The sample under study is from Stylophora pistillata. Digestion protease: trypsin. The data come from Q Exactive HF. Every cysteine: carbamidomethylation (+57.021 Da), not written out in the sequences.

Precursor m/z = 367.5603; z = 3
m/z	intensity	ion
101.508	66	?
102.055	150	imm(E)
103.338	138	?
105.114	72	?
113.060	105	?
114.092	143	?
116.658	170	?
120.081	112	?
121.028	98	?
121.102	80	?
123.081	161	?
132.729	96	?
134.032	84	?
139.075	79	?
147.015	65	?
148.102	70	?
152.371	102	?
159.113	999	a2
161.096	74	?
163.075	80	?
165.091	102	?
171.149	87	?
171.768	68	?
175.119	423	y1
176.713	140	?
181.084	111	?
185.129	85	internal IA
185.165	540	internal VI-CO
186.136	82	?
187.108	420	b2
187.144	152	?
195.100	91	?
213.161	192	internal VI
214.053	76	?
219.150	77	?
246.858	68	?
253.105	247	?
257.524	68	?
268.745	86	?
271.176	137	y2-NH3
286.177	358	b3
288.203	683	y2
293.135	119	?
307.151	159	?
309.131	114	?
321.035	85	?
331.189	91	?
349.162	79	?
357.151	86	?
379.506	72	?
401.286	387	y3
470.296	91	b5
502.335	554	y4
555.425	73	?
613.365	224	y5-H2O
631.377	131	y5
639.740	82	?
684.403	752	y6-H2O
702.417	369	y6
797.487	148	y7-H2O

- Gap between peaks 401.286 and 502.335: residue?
  The gap is 101.049, which matches threonine (T), residue mass 101.048.

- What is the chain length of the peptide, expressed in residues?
  Residues: 10.

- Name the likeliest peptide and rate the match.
  SVVIAETIIR
Assignment confidence: 0.99